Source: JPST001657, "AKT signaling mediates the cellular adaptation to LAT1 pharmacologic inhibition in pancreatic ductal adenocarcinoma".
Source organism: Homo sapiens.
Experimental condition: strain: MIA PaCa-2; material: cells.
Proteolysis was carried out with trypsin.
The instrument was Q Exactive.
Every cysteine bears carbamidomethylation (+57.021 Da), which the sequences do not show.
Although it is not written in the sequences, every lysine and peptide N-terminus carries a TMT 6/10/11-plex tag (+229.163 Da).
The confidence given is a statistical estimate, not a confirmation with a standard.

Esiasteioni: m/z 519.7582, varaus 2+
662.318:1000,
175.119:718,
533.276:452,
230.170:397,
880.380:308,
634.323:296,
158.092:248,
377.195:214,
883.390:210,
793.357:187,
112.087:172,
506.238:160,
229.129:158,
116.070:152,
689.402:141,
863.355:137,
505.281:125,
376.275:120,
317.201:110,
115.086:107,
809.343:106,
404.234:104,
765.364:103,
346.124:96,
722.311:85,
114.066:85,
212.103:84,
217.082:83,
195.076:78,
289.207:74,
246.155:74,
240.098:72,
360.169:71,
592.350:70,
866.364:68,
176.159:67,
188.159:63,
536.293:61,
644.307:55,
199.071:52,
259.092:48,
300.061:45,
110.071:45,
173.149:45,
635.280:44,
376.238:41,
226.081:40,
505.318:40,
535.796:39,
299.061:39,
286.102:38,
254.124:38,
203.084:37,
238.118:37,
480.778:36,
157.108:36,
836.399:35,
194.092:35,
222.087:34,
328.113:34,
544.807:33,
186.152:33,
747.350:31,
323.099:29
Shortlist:
1) SSEEMAR (99%)
Mods: only the fixed ones
Calculated mass: 1037.5014 Da
Matched intensity: 67%
Protein's organism: Homo sapiens
Order not shown by the fragments: none
Assignments: immonium R-NH3 112.087; y(1)-H2O 157.108; y(1)-NH3 158.092; y(1) 175.119; int(SE-H2O) 199.071; int(MA) 203.084; int(SE) 217.082; y(2)-NH3 229.129; cleaved tag 230.170; y(2) 246.155; int(EE) 259.092; a(1) 289.207; b(1) 317.201; int(SEE-H2O) 328.113; int(SEE) 346.124; y(3)-NH3 360.169; a(2) 376.238; y(3) 377.195; b(2) 404.234; a(3) 505.281; y(4) 506.238; b(3) 533.276; a(4) 634.323; y(5) 635.280; b(4)-H2O 644.307; b(4) 662.318; y(6) 722.311; a(5) 765.364; b(5) 793.357